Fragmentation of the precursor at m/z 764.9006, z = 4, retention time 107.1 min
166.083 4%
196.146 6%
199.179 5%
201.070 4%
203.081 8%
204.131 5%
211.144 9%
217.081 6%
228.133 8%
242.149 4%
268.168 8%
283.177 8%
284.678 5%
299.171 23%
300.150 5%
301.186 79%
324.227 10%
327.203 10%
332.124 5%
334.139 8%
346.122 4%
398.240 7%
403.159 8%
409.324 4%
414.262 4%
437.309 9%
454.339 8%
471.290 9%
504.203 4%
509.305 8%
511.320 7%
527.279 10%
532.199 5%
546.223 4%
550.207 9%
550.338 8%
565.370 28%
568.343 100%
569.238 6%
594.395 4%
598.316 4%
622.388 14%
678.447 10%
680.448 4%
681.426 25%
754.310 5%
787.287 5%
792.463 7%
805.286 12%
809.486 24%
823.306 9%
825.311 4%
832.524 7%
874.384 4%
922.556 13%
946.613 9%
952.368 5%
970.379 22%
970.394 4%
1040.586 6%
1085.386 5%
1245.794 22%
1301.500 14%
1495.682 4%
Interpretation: ESFGEDTGFMAEVLNAIPILLQIPGLPGK (confidence 90%)
Error: -6.8 ppm
Explained intensity: 74%
Bonds covered: 13 of 28
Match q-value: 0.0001
Source protein: Cytochrome P450 2D26 (Cyp2d26, P10634)
Organism: Rattus norvegicus
Fragment annotation: 204.131 y2 | 211.144 IP internal | 217.081 b2 | 228.133 LN internal | 242.149 LQ internal | 283.177 y3-H2O | 284.678 y6^2+ | 299.171 LNA internal | 301.186 y3 | 324.227 IPI internal | 327.203 VLN internal | 332.124 MAE internal | 334.139 FGE internal | 346.122 EDT internal | 398.240 VLNA internal | 403.159 b4-H2O | 437.309 IPIL internal | 471.290 y5 | 532.199 b5-H2O | 550.207 b5 | 565.370 PILLQ internal | 568.343 y6 | 678.447 PILLQI internal | 681.426 y7 | 792.463 y8-NH3 | 805.286 b8-H2O | 809.486 y8 | 823.306 b8 | 922.556 y9 | 952.368 b9-H2O | 970.379 b9 | 1245.794 y12 | 1301.500 b12

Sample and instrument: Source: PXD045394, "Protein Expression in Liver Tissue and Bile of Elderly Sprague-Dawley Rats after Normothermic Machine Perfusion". Sample from Rattus norvegicus. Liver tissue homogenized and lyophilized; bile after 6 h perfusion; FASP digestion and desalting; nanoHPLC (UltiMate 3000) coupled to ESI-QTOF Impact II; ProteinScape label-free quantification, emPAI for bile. Recorded for this sample: strain: Sprague-Dawley; material: liver tissue. Digestion protease: trypsin. Instrument used: impact II.